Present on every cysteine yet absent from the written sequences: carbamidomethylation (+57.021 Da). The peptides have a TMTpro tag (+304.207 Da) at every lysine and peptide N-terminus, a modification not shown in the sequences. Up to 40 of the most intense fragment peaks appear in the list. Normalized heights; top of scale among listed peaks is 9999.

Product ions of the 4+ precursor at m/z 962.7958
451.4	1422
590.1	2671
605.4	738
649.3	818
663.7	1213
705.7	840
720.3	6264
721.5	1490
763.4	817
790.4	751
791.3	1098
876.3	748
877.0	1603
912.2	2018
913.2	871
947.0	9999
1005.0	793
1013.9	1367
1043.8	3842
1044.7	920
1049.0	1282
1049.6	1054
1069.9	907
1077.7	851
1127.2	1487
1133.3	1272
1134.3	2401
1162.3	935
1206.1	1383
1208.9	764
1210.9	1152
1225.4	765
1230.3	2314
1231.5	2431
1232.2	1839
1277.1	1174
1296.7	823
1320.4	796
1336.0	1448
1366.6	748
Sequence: TKPQDM[Oxidation]ISAGGESVAGITAISGKPGDK (99%)
Modifications: oxidation on M6
Formula: C142[13C]28H287N35[15N]8O53S
Intensity explained: 49%
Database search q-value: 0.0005
Protein's organism: Homo sapiens
Neutral mass: 3847.154 Da
Annotation: 451.4: y1 | 590.1: b5^2+ | 663.7: b6^2+ | 705.7: y8^2+ | 720.3: y4 or b7^2+ | 763.4: b8^2+ | 912.2: y13^2+ | 1013.9: b14^2+ | 1043.8: b23^3+ | 1049.0: b15^2+ | 1069.9: y16^2+ | 1077.7: b16^2+ | 1134.3: b17^2+ | 1162.3: y19^2+ | 1206.1: y20^2+ | 1277.1: b20^2+ | 1296.7: y7 | 1320.4: b21^2+ | 1336.0: y22^2+

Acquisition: The analysed material came from Homo sapiens. Sample details: material: cultured cells; health: pancreatic ductal adenocarcinoma (KRAS mutant); extract: total peptides (global proteome); multiplexed conditions: SCH772984 1 uM vs vehicle (DMSO), 1 h and 24 h; fraction: 15. The digest was prepared with trypsin. Instrument: Orbitrap Fusion Lumos, CID. Fragment masses are of low resolution, good to about 0.5 m/z.